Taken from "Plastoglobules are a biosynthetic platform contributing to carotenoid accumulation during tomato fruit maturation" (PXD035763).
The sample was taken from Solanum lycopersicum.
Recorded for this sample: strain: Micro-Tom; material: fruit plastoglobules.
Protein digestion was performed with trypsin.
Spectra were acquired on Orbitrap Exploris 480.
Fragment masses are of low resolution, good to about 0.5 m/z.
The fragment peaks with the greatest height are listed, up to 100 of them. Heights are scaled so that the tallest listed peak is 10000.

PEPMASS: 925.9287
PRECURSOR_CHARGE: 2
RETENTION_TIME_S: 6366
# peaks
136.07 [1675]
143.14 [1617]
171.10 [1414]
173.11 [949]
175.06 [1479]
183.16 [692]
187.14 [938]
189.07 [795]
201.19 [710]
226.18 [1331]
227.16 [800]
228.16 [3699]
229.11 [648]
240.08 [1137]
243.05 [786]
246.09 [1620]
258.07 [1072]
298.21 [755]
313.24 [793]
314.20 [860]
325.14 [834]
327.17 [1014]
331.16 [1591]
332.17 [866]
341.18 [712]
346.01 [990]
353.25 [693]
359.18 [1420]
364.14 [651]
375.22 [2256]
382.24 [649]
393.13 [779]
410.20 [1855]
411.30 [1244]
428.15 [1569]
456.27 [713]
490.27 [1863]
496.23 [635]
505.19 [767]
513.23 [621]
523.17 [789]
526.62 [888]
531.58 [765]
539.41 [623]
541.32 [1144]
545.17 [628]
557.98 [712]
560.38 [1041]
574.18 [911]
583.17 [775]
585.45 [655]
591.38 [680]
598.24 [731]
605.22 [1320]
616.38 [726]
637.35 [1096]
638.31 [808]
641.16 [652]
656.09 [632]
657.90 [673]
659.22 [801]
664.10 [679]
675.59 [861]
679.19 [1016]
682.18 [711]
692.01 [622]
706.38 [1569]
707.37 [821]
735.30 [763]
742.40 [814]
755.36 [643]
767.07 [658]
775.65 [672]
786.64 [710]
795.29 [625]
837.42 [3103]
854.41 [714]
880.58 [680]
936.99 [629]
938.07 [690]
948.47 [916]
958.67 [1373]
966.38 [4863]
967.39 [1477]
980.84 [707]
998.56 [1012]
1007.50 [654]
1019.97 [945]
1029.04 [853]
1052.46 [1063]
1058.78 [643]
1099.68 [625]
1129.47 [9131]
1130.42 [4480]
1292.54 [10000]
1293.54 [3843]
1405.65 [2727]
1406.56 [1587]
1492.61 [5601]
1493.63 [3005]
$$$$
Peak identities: 175.06 y1 +R, 375.22 y3 +SL, 490.27 y4 +D, 605.22 y5 +D, 706.38 y6 +T, 837.42 y7 +M, 966.38 y8 +E, 1129.47 y9 +Y, 1292.54 y10 +Y, 1405.65 y11 +L, 1492.61 y12 +S, 189.07 b2 +ST, 246.09 b3 +G, 359.18 b4 +I, 948.47 y8-H2O, 171.10 b2-H2O, 228.16 b3-H2O, 341.18 b4-H2O, 428.15 b5-H2O, 541.32 b6-H2O, 331.16 a4, 136.07 imm. Y, 707.37 y6 isotope, 967.39 y8 isotope, 1130.42 y9 isotope, 1293.54 y10 isotope, 1406.56 y11 isotope, 1493.63 y12 isotope
Sequence: STGISLYYEMTDDSLR (very strong, 99%)
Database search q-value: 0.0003 | Protein's organism: Solanum lycopersicum | Neutral mass: 1849.843 Da | Order taken from the database: S1-T2, S14-L15